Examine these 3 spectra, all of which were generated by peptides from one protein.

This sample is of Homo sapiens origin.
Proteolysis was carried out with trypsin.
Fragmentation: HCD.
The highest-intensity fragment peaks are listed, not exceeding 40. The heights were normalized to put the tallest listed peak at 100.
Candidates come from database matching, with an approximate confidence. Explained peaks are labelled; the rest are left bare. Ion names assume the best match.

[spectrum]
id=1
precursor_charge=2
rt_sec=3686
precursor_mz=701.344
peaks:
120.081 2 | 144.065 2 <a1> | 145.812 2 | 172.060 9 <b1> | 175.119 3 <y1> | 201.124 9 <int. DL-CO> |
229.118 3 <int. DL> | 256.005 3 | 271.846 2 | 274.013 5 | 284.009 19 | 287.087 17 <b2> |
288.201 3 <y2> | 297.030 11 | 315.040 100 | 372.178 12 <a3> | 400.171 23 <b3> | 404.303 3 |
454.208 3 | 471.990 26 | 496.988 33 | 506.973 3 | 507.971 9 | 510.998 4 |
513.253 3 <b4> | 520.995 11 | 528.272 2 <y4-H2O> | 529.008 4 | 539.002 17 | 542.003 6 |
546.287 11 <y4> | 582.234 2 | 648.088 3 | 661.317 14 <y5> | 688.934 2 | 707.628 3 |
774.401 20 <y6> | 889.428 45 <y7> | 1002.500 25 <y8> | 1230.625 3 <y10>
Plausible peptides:
  (+42.01)-EDLLDLDEELR: almost certain

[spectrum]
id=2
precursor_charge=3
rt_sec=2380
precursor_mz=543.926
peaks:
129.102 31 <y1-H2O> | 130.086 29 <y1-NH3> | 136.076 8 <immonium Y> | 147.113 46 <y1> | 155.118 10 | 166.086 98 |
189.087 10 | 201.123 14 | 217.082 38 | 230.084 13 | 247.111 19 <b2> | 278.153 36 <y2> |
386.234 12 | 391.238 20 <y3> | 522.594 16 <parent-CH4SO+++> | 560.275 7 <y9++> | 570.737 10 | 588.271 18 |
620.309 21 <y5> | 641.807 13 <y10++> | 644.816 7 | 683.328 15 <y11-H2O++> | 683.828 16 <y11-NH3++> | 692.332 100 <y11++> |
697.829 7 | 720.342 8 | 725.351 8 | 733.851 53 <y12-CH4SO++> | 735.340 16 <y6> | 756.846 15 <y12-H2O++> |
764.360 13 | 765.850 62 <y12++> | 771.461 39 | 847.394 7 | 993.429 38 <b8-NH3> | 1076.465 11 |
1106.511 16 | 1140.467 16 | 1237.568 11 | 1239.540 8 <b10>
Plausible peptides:
  VM(+15.99)TYRDLDNDLMK: almost certain

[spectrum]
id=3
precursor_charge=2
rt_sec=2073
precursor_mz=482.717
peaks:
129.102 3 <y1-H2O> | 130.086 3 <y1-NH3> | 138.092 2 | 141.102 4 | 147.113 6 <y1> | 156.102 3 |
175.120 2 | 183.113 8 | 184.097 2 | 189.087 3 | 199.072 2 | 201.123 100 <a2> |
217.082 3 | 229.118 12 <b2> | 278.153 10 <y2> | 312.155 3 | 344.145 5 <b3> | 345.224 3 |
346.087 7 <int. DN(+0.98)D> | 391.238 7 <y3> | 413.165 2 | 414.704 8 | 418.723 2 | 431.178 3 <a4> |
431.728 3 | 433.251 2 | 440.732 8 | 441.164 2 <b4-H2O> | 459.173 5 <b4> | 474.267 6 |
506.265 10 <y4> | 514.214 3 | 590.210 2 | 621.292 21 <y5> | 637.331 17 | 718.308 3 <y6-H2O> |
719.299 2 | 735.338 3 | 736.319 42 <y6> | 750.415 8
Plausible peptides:
  DLDN(+0.98)DLMK: almost certain

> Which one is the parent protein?
Intraflagellar transport protein 43 homolog (IFT43, Q96FT9).

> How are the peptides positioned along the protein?
EDLLDLDEELR (2-12), VMTYRDLDNDLMK (129-141), DLDNDLMK (134-141).

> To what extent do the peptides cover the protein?
Coverage by residue: 24 of 208 (12%).